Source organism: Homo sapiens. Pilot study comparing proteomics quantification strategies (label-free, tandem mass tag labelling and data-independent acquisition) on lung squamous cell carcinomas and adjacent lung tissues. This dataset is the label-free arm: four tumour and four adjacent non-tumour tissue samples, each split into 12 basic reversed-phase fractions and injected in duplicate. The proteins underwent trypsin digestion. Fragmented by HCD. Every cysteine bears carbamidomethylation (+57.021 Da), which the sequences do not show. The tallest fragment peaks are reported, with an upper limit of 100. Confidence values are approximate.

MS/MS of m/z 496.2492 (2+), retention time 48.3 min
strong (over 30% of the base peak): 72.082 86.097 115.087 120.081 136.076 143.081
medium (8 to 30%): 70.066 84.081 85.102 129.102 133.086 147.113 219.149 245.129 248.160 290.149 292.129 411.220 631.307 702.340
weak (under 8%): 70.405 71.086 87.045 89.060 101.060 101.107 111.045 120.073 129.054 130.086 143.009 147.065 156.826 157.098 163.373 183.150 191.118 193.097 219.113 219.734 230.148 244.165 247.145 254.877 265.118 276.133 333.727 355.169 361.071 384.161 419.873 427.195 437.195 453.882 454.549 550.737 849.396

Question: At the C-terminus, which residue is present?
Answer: Lysine [K].

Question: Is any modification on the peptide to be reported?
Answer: Yes, list carbamylation on the N-terminus.

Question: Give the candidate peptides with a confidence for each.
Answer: (carb)-VFAGYYTK
Confidence: almost certain

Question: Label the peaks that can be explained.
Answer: a1 at 115.09, imm(F) at 120.08, imm(V) at 72.08, b1 at 143.08, imm(Y) at 136.08, y2 at 248.16, y1-H2O at 129.10, y3 at 411.22, y1 at 147.11, y6 at 702.34, int AGY at 292.13, y5 at 631.31, b2 at 290.15, imm(K-NH3) at 84.08, y2-H2O at 230.15, int FAG at 276.13, int FA-CO at 191.12, y1-NH3 at 130.09, int YT at 265.12, int FA at 219.11, imm(K) at 101.11

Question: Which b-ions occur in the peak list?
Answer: b1 and b2.

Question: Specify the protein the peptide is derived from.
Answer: Procollagen-lysine,2-oxoglutarate 5-dioxygenase 2 (PLOD2, O00469), residues 637 to 644.

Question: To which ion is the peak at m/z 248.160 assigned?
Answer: That's y2 at m/z 248.160, in other words the last 2 residues (TK), charge 1+.

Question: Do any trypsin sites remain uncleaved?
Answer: It has none.